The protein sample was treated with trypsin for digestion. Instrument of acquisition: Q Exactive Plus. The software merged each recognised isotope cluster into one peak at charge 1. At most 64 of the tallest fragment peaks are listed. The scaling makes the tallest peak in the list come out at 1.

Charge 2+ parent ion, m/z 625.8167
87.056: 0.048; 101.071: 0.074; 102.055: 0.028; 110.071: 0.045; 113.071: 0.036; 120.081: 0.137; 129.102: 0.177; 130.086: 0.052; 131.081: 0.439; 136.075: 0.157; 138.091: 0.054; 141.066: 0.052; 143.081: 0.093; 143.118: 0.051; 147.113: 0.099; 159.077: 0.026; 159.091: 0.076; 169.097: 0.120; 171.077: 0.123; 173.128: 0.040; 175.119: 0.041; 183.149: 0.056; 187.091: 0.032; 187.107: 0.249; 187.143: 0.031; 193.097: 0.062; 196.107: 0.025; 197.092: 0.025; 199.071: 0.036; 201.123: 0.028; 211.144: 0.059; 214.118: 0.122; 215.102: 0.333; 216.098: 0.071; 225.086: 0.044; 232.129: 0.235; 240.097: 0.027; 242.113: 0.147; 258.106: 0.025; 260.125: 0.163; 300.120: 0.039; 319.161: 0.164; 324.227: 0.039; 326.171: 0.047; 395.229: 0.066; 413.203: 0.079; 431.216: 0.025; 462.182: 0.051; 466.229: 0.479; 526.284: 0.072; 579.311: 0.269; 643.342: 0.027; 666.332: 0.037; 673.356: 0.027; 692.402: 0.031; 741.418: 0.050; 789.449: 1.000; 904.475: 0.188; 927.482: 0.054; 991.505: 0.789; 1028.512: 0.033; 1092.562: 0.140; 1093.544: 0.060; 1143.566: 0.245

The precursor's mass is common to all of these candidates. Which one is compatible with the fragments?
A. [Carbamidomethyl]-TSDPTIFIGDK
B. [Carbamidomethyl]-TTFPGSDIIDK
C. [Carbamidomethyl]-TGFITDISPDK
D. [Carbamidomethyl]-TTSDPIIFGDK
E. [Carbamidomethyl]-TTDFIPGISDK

Candidate D: [Carbamidomethyl]-TTSDPIIFGDK.

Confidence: highly likely
Explained peaks: 120.08 -> immonium F | 129.10 -> y1-H2O | 130.09 -> y1-NH3 | 131.08 -> a1 | 147.11 -> y1 | 159.08 -> b1 | 183.15 -> PI-CO internal | 211.14 -> PI internal | 232.13 -> a2 | 242.11 -> b2-H2O | 260.13 -> b2 | 300.12 -> SDP internal | 319.16 -> y3 | 324.23 -> PII internal | 326.17 -> DPI internal | 395.23 -> y7++ | 413.20 -> SDPI internal | 462.18 -> b4 | 466.23 -> y4 | 579.31 -> y5 | 643.34 -> PIIFGD internal | 692.40 -> y6 | 789.45 -> y7 | 904.48 -> y8 | 991.51 -> y9 | 1092.56 -> y10